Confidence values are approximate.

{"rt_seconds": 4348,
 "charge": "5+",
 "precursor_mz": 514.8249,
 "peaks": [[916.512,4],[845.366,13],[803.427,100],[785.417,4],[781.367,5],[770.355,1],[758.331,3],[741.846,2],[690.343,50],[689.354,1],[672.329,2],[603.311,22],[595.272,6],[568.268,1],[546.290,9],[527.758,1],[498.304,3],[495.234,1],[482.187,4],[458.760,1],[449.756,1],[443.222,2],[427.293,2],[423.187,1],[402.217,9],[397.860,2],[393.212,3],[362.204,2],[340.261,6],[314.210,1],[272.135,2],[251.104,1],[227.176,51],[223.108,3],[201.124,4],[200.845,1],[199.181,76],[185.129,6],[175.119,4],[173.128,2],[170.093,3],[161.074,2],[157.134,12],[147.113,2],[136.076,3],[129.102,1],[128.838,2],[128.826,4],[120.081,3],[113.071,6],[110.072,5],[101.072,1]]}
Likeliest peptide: GMGGHGYGAGDAGSGFHGGGH[Carbamidomethyl]FVHMR
Match probability: 0.30
Other contenders: something unlisted [0.70]
Measured neutral mass: 2569.088 Da
Fragment matches:
Imm-H: 110.072
Imm-F: 120.081
Imm-Y: 136.076
a2: 161.074
y1: 175.119
y10^3+: 397.860
y3: 443.222
y9^2+: 527.758
y5-17: 672.329
y5: 689.354
y13^2+: 741.846
y14^2+: 770.355

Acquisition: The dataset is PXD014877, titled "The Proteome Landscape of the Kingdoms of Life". Sample details: organism: Gallus gallus; fraction: high-pH fraction 7. Cleaved with trypsin. Instrument: Q Exactive, HCD.